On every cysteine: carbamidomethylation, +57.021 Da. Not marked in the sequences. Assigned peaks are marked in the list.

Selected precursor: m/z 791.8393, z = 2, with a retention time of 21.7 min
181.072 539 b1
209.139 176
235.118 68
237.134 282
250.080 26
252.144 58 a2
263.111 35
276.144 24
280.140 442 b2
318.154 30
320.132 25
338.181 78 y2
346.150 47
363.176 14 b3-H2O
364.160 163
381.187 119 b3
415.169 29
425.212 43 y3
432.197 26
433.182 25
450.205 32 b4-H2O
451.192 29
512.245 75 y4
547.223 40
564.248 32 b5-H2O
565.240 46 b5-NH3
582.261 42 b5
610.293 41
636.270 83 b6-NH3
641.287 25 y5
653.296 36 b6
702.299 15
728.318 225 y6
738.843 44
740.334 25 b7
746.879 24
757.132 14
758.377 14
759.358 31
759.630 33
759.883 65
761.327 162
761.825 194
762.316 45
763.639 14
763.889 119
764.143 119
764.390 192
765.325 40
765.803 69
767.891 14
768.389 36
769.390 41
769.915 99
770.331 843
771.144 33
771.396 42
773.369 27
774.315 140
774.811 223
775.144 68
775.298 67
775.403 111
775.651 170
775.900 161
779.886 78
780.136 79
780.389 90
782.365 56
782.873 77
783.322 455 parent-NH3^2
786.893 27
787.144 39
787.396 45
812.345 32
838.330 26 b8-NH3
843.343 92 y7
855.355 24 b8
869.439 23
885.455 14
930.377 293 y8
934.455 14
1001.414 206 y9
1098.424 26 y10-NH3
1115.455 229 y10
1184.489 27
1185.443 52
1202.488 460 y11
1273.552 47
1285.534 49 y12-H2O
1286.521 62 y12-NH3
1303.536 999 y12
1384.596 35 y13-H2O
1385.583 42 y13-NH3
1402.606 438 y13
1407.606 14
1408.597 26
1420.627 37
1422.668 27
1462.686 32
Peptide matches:
* [+43.0058]-HVTSNASDSESSYR, almost certain, 99%
PTMs: carbamylation on the N-terminus; Molecular formula: C62H95N21O28; Intensity explained: 51%; Bonds covered: 12 of 13; Protein match: Disks large homolog 1 (DLG1, Q12959); Position in protein: 681-694; Measured neutral mass: 1581.664 Da

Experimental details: The sample was prepared from Homo sapiens. Sample conditions: strain: BT-474; material: cultured breast cancer cells; extract: full proteome, hydrophilic strong anion exchange fractionation; fraction: 11. Protease: trypsin. MS/MS fragmentation: HCD.